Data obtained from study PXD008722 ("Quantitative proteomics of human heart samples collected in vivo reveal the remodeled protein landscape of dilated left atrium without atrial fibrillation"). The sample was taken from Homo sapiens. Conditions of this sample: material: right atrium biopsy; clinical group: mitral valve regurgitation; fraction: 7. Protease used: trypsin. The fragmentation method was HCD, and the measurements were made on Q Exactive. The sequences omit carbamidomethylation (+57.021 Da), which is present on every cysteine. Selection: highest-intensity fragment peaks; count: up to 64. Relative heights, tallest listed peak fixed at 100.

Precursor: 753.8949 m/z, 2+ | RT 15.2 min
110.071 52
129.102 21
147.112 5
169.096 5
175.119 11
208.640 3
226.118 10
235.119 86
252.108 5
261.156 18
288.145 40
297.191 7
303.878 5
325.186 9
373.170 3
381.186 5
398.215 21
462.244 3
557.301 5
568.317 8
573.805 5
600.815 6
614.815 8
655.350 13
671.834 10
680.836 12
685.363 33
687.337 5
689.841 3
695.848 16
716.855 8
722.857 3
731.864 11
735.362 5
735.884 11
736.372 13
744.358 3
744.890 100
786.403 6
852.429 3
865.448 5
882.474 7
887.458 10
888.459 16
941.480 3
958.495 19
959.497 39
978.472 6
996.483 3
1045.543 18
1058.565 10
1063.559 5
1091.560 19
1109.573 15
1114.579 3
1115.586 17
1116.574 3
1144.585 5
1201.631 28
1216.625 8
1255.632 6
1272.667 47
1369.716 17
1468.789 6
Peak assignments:
110.071: H immonium
129.102: y_1-H2O
147.112: y_1
169.096: internal PA
226.118: internal PAG
235.119: b_2
252.108: internal HN
261.156: y_2
288.145: b_3-H2O
325.186: internal PAGV
381.186: y_3-NH3
398.215: y_3
462.244: b_5
568.317: y_5
614.815: b_12-H2O++
655.350: y_6
671.834: b_13-H2O++
680.836: b_13++
685.363: y_13++
735.362: b_7-H2O
744.890: p-H2O++
852.429: b_8
865.448: y_8-NH3
882.474: y_8
978.472: b_10-H2O
996.483: b_10
1045.543: y_9
1091.560: b_11-H2O
1109.573: b_11
1201.631: y_11
1255.632: y_12-NH3
1272.667: y_12
1369.716: y_13
Peptide call: HPAGVYQVSGLHNK (confidence 99%)
Modified residues: none
Molecular formula: C67H103N21O19
Mass error: +0.9 ppm
Intensity explained: 71%
Bond coverage: 11 of 13
Neutral mass: 1505.775 Da
Residues whose order the peaks leave open: G4-V5, Q7-V8
Probable co-eluting peptide: TSTTGVATTQSPTPR, 2+, precursor 752.88. Ions: y_1 175.119, y_5 557.301, y_7 786.403, y_8 887.458, y_9 958.495, y_11 1114.579